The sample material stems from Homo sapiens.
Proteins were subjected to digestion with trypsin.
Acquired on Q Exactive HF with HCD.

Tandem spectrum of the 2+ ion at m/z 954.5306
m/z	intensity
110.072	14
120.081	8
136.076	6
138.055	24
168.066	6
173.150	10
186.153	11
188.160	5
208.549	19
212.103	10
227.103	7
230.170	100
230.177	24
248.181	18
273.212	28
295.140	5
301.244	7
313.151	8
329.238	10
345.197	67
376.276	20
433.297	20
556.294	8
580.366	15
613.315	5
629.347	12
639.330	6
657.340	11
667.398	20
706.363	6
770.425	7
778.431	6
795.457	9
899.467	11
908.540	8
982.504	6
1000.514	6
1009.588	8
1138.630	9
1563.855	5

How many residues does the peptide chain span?
13 residues.

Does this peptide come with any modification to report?
Yes. On the peptide: a TMT 6/10/11-plex tag on the N-terminus and a TMT 6/10/11-plex tag on K13.

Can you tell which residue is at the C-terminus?
Residue: lysine (K).

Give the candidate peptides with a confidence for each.
1) [+229.1629]-DPNTIETLQSFGK[+229.1629] [very strong, 99%]

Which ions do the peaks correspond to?
376.276 y1 +K[+229.1629]
433.297 y2 +G
580.366 y3 +F
667.398 y4 +S
795.457 y5 +Q
908.540 y6 +L
1009.588 y7 +T
1138.630 y8 +E
1563.855 y12
345.197 b1 +[+229.1629]-D
556.294 b3 +PN
657.340 b4 +T
770.425 b5 +I
899.467 b6 +E
1000.514 b7 +T
778.431 y5-NH3
639.330 b4-H2O
982.504 b7-H2O
629.347 a4
212.103 int(PN)
295.140 int(PNT-H2O)
313.151 int(PNT)
120.081 imm. F
230.170 cleaved tag

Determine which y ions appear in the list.
y1, y2, y3, y4, y5, y6, y7, y8 and y12.

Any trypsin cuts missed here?
It has none.

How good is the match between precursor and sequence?
Error +3.2 ppm vs. calculated m/z 954.5276.

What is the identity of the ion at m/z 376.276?
At m/z 376.276: y1, corresponding to the last residue (K), charge 1+.